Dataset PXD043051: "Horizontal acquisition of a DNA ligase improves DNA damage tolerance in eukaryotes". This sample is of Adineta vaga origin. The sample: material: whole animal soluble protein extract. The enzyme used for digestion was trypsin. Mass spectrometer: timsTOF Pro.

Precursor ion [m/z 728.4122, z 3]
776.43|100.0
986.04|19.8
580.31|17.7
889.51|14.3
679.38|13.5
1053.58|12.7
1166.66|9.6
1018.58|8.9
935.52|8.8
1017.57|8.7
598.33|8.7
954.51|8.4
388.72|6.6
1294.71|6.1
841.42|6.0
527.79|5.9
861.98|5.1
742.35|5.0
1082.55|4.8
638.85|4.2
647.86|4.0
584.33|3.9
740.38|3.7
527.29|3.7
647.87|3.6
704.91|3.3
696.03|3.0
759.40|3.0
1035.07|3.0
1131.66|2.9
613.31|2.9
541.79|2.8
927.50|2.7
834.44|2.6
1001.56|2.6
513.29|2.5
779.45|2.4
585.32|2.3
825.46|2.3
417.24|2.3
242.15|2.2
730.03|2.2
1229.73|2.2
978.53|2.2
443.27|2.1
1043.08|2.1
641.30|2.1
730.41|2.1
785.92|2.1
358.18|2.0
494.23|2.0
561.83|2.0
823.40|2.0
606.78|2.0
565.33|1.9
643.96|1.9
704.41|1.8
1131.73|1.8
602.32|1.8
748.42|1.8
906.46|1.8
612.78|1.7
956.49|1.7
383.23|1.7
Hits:
#1 VITFLNHEVIQLPVYLER, probability 99%
Modified residues: none | Formula: C103H163N25O27 | Theoretical neutral mass: 2182.2150 Da | Mass error: -0.1 ppm | Matched intensity: 72% | Bond coverage: 13 of 17 | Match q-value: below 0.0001 | Observed mass: 2182.215 Da | Residues whose order the peaks leave open: V1-I2, L5-N6, L16-R18
Assigned peaks: IQ internal at 242.15; y6++ at 388.72; y3 at 417.24; b4-H2O at 443.27; LNHE internal at 494.23; b9++ at 527.29; y4 at 580.31; PVYLE internal at 602.32; b11-H2O++ at 638.85; b11++ at 647.86; y5 at 679.38; b12++ at 704.41; y12++ at 748.42; y6-NH3 at 759.40; y6 at 776.43; b7 at 825.46; y14++ at 861.98; y7 at 889.51; y15++ at 935.52; b8 at 954.51; y16++ at 986.04; y8 at 1017.57; y8 M+1 at 1018.58; b9 at 1053.58; b10 at 1166.66; y10 at 1229.73; b11 at 1294.71